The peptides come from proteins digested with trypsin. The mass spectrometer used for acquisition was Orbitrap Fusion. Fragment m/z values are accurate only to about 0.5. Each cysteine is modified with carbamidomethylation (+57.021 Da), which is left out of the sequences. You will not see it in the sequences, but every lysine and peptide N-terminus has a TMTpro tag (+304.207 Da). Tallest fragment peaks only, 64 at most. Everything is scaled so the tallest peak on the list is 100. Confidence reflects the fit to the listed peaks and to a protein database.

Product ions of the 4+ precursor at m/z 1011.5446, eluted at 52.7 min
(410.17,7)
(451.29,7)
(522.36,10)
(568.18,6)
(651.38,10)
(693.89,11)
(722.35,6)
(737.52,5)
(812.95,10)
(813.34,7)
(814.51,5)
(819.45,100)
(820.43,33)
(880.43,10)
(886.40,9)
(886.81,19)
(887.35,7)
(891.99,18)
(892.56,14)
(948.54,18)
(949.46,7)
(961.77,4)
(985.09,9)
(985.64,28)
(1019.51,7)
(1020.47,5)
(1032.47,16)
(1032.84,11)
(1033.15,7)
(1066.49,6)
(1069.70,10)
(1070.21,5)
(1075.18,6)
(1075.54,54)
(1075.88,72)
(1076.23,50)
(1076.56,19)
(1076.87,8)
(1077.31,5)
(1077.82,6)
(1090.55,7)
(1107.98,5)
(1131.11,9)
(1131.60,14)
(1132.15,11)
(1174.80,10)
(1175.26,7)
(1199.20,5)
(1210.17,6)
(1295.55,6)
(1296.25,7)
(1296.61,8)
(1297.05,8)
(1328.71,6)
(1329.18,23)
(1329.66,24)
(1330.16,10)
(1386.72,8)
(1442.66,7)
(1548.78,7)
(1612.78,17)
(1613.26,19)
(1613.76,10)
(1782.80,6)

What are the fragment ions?
- y5+, 819.45
- b23+++, 1075.88
- y5+ M+1, 820.43
- b20+++, 985.64
- b17++, 1329.66
- b17+++, 886.81
- b23++, 1613.26
- b12++, 891.99
- y6+, 948.54
- y11++, 693.89
- b22+++, 1032.84
- b26+++, 1174.80
- b10++, 812.95
- y2+, 522.36
- y3+, 651.38
- y16++, 1131.11
- y11+, 1386.72
- y8+, 1090.55
- y5++, 410.17
- y6+ M+1, 949.46
- y7+, 1019.51
- y1+, 451.29
- y4+, 722.35
- y18++, 1210.17
- b12+, 1782.80
- b1+, 737.52
- y7+ M+1, 1020.47

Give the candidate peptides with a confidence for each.
KAEGAATEEEGTPKESEPQAAAEPAEAK
Confidence: 99%

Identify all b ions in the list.
b1, b10, b12, b17, b20, b22, b23 and b26.

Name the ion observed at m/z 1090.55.
At m/z 1090.55 the ion is y8+, which denotes the last 8 residues (AAEPAEAK), charge 1+.